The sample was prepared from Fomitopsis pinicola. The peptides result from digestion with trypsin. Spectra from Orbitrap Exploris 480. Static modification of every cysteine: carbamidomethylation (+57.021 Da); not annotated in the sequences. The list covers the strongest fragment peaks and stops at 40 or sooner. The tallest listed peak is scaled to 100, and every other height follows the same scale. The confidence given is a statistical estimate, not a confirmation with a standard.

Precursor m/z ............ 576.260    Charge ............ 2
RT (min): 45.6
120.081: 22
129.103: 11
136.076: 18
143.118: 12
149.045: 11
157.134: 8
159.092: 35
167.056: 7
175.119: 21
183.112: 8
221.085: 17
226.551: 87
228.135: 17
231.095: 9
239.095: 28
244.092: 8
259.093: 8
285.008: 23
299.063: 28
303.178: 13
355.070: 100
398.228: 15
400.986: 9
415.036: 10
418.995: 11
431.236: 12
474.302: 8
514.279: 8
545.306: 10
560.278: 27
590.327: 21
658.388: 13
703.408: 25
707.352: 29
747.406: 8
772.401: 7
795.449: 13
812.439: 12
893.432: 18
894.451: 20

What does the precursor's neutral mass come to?
Using (m/z − 1.00728) × 2, the mass is 1150.505 Da.

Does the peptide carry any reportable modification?
None to report.

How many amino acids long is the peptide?
The peptide is 9 residues long.

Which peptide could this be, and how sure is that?
1) EEWFEQGAR (confident)

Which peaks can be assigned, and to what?
120.081 (F immonium); 159.092 (W immonium); 175.119 (y1); 231.095 (a2); 259.093 (b2); 303.178 (y3); 431.236 (y4); 560.278 (y5); 707.352 (y6); 893.432 (y7)

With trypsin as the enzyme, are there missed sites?
Zero missed sites.

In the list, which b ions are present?
b2.

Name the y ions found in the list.
y1, y3, y4, y5, y6 and y7.

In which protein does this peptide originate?
Actin-related protein 2 (FOMPIDRAFT_1117116, S8ED70, Fomitopsis schrenkii), residues 373 to 381.